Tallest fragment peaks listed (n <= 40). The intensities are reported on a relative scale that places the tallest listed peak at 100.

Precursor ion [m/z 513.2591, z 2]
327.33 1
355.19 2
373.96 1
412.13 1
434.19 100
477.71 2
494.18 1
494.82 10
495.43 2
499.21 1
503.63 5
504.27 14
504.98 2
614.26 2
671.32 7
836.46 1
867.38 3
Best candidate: ASPVGDGNFR(+6.02)
Match probability: 99%
Modifications: a heavy SILAC label on R10; Molecular formula: C37[13C]6H66N14O15; Monoisotopic mass: 1024.5033 Da; Precursor mass error: +0.3 ppm; Explained intensity: 82%; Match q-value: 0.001; Protein match: C2 domain-containing protein 5 (C2CD5, Q86YS7); Location: 851-860; Neutral mass: 1024.504 Da; Residues the ladder does not order: A1-S2, P3-V4, D6-R10
Identified fragments:
327.33 1 none
355.19 2 b4
373.96 1 none
412.13 1 b5
434.19 100 y8++
477.71 2 none
494.18 1 none
494.82 10 none
495.43 2 none
499.21 1 none
503.63 5 none
504.27 14 precursor-H2O++
504.98 2 none
614.26 2 none
671.32 7 y6
836.46 1 none
867.38 3 y8

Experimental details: Species sampled: Homo sapiens. Recorded for this sample: strain: Flp-In T-REx 293; material: cells; time: 3 h induction. Peptides were produced with trypsin as the protease. Acquisition instrument: LTQ Orbitrap Elite. Low-resolution MS/MS; allow 0.5 m/z on fragment masses.